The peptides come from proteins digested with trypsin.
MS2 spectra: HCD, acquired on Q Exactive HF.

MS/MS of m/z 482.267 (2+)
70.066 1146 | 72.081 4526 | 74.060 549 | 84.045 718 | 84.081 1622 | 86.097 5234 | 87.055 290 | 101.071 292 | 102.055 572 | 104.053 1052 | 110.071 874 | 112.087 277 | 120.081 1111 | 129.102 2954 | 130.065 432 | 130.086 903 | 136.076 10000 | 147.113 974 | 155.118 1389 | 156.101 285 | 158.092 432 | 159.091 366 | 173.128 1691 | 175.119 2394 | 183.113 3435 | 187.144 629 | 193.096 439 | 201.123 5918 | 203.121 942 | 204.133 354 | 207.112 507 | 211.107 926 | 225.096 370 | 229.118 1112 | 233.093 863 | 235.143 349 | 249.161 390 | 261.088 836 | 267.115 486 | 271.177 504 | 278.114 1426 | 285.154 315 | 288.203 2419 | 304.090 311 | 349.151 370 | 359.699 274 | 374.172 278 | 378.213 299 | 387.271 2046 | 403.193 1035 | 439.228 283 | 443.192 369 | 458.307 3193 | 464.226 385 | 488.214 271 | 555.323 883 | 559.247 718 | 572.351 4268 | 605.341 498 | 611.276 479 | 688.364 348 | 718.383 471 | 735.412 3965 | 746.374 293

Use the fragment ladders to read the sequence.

The neutral mass calculated from the precursor m/z 482.267 and charge 2+ is 962.519 Da.

Beginning at water plus a proton (19.018), read the y ions from the C-terminus:
y1 175.119: +156.101 = R
y2 288.203: +113.084 = L/I
y3 387.271: +99.068 = V
y4 458.307: +71.036 = A
y5 572.351: +114.044 = N
y6 735.412: +163.061 = Y
Taking the last y ion from MH+ leaves 228.11 = tentatively D + L/I, or E + V, order unknown

Result: [228.11]YNAVLR, incomplete where a mass is shown. L stands for leucine or isoleucine, which have the same mass.

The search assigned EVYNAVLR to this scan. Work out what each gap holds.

Gap 228.11 -> EV (228.111)
Its calculated mass is 962.519 Da, and the precursor gives 962.519.

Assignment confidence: 99%
Fragment ions: 175.119 [y1]; 288.203 [y2]; 387.271 [y3]; 458.307 [y4]; 572.351 [y5]; 735.412 [y6]; 229.118 [b2]; 158.092 [y1-NH3]; 271.177 [y2-NH3]; 555.323 [y5-NH3]; 718.383 [y6-NH3]; 359.699 [y6-NH3^2]; 211.107 [b2-H2O]; 374.172 [b3-H2O]; 488.214 [b4-H2O]; 559.247 [b5-H2O]; 102.055 [a1]; 201.123 [a2]; 278.114 [internal YN]; 285.154 [internal NAV]; 349.151 [internal YNA]; 72.081 [immonium V]; 84.045 [immonium E-H2O]; 86.097 [immonium L/I]; 87.055 [immonium N]; 112.087 [immonium R-NH3]; 136.076 [immonium Y]